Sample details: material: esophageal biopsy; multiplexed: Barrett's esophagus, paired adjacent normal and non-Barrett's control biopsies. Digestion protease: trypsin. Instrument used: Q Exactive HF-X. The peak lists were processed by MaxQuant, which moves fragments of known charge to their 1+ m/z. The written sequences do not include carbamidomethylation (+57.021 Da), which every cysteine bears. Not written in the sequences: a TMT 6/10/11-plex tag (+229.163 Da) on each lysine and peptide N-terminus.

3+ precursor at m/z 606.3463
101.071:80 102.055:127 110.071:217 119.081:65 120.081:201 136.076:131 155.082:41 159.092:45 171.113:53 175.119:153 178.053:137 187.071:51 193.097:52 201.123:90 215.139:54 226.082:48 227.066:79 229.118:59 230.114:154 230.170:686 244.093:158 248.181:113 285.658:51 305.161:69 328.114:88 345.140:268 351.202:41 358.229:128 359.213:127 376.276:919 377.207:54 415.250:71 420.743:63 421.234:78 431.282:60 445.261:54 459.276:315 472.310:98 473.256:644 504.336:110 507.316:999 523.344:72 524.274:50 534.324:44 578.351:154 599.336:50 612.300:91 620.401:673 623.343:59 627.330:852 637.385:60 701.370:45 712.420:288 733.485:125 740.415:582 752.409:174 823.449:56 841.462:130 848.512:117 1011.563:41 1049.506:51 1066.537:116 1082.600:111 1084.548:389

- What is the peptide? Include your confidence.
  1. ENPGLTQDIIMK, near certain

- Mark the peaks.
  - 376.276: y1
- 507.316: y2
- 620.401: y3
- 733.485: y4
- 848.512: y5
- 359.213: b1
- 473.256: b2
- 627.330: b4
- 740.415: b5
- 841.462: b6
- 1084.548: b8
- 823.449: b6-H2O
- 1066.537: b8-H2O
- 445.261: a2
- 599.336: a4
- 712.420: a5
- 155.082: internal-PG
- 171.113: internal-GL
- 201.123: internal-DI-CO
- 215.139: internal-LT
- 229.118: internal-DI
- 230.114: internal-TQ
- 244.093: internal-QD
- 345.140: internal-TQD
- 612.300: internal-PGLTQD
- 101.071: immonium Q
- 102.055: immonium E
- 230.170: whole tag

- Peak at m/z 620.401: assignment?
  The ion at m/z 620.401 is y3, corresponding to the last 3 residues (IMK), charge 1+.

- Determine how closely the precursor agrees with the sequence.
  A theoretical m/z of 606.3463 puts the error at 0.0 ppm.

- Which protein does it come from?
  Programmed cell death protein 10 (PDCD10, Q9BUL8), residues 54 to 65.

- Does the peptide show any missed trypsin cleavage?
  No, none.